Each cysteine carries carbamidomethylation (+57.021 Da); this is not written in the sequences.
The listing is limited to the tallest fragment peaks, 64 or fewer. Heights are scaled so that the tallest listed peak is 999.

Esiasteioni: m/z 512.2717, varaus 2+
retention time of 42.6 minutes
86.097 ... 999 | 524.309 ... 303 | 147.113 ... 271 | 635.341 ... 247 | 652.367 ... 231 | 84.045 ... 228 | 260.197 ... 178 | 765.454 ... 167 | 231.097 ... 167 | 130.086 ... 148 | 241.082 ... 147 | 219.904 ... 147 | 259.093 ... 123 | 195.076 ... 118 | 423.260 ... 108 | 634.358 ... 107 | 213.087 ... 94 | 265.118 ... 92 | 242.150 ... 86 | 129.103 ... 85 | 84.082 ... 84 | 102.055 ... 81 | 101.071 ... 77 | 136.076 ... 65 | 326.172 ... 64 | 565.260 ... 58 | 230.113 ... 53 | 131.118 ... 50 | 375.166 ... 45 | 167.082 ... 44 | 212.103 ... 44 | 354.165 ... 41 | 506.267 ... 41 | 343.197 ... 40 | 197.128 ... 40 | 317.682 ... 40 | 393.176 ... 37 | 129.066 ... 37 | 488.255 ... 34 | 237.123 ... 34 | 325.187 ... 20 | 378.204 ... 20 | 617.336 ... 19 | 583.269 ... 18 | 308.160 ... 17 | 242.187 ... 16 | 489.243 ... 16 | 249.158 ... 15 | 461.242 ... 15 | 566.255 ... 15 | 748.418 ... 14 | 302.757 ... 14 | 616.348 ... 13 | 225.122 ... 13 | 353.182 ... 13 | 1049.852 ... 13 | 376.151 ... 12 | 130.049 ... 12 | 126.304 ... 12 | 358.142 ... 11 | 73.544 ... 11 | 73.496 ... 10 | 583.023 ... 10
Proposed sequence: EEIQTYIK, high, 99%
PTMs: none | Precursor mass error: +0.4 ppm | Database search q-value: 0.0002 | Source protein: Glycerol-3-phosphate dehydrogenase (Gpo1, Q7K569) | Protein positions: 617-624
Peak annotations:
86.097 ... 999 <imm(L/I)> | 524.309 ... 303 <y(4)> | 147.113 ... 271 <y(1)> | 635.341 ... 247 <y(5)-NH3> | 652.367 ... 231 <y(5)> | 84.045 ... 228 <imm(E-H2O)> | 260.197 ... 178 <y(2)> | 765.454 ... 167 <y(6)> | 231.097 ... 167 <a(2)> | 130.086 ... 148 <y(1)-NH3> | 241.082 ... 147 <b(2)-H2O> | 219.904 ... 147 <?> | 259.093 ... 123 <b(2)> | 195.076 ... 118 <?> | 423.260 ... 108 <y(3)> | 634.358 ... 107 <y(5)-H2O> | 213.087 ... 94 <?> | 265.118 ... 92 <internal TY> | 242.150 ... 86 <internal IQ> | 129.103 ... 85 <y(1)-H2O> | 84.082 ... 84 <imm(K-NH3)> | 102.055 ... 81 <a(1)> | 101.071 ... 77 <imm(Q)> | 136.076 ... 65 <imm(Y)> | 326.172 ... 64 <?> | 565.260 ... 58 <?> | 230.113 ... 53 <internal QT> | 131.118 ... 50 <?> | 375.166 ... 45 <internal QTY-H2O> | 167.082 ... 44 <?> | 212.103 ... 44 <internal QT-H2O> | 354.165 ... 41 <b(3)-H2O> | 506.267 ... 41 <?> | 343.197 ... 40 <internal IQT> | 197.128 ... 40 <?> | 317.682 ... 40 <y(5)-H2O(2+)> | 393.176 ... 37 <internal QTY> | 129.066 ... 37 <?> | 488.255 ... 34 <?> | 237.123 ... 34 <internal TY-CO> | 325.187 ... 20 <internal IQT-H2O> | 378.204 ... 20 <internal TYI> | 617.336 ... 19 <?> | 583.269 ... 18 <b(5)-H2O> | 308.160 ... 17 <?> | 242.187 ... 16 <y(2)-H2O> | 489.243 ... 16 <?> | 249.158 ... 15 <?> | 461.242 ... 15 <?> | 566.255 ... 15 <?> | 748.418 ... 14 <y(6)-NH3> | 302.757 ... 14 <?> | 616.348 ... 13 <?> | 225.122 ... 13 <?> | 353.182 ... 13 <?> | 1049.852 ... 13 <?> | 376.151 ... 12 <?> | 130.049 ... 12 <?> | 126.304 ... 12 <?> | 358.142 ... 11 <?> | 73.544 ... 11 <?> | 73.496 ... 10 <?> | 583.023 ... 10 <?>

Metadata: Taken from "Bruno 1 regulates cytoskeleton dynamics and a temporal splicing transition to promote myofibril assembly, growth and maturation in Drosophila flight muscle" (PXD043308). Taxon: Drosophila melanogaster. Sample details: material: flight muscle. Protease: trypsin. Peptides were fragmented with HCD and the spectra were recorded on Q Exactive HF.